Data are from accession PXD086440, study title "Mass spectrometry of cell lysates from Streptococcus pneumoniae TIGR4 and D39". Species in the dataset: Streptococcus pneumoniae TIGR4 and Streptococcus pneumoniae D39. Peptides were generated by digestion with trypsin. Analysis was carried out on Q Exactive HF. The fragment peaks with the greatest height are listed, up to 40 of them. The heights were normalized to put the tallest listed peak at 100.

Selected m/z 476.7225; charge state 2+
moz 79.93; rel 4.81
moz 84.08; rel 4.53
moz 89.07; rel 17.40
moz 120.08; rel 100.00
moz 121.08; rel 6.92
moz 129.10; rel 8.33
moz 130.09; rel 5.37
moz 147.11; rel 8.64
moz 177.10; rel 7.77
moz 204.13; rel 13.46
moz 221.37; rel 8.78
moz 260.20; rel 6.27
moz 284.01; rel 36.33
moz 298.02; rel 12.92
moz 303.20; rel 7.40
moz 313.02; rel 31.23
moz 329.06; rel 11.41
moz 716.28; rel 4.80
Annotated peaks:
147.11: y1
204.13: y2
303.20: y3
129.10: y1-18
130.09: y1-17
177.10: a2
84.08: immonium K-17
120.08: immonium F
Plausible peptides:
  FGDDNTVGK (probable, 90%)
Chemical formula: C40H61N11O16 | Calculated mass: 951.4298 Da | Matched intensity: 52% | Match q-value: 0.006 | Protein: Immunoglobulin A1 protease (iga, Q97QP7) | Observed mass: 951.430 Da | Order not shown by the fragments: F1-T6